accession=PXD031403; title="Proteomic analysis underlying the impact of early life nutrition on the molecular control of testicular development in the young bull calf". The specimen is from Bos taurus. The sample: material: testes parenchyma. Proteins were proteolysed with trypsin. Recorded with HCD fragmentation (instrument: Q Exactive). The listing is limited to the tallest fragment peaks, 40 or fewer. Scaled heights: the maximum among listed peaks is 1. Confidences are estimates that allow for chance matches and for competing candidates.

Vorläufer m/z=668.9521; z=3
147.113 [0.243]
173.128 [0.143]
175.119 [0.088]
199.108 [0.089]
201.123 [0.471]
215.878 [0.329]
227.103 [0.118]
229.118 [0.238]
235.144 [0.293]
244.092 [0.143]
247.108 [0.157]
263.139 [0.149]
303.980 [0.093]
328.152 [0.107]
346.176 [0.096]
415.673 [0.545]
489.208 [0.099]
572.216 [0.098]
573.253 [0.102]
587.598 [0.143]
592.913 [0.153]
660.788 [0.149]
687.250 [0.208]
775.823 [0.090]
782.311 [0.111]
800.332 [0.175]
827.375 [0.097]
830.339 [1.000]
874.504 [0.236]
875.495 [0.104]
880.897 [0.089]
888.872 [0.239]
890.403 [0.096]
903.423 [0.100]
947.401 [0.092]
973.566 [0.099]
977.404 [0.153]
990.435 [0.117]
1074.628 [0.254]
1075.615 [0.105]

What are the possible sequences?
1) VEPETEDDLFPC[Carbamidomethyl]TC[Carbamidomethyl]HR [firm]

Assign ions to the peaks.
y1 175.119
EP-CO internal 199.108
a2 201.123
EP internal 227.103
b2 229.118
PET internal 328.152
y6^2 415.673
y7^2 489.208
PETED internal 572.216
y4 573.253
y14^3 592.913
PETEDD internal 687.250
y12^2 775.823
b7 800.332
y6 830.339
y14^2 888.872
y7 977.404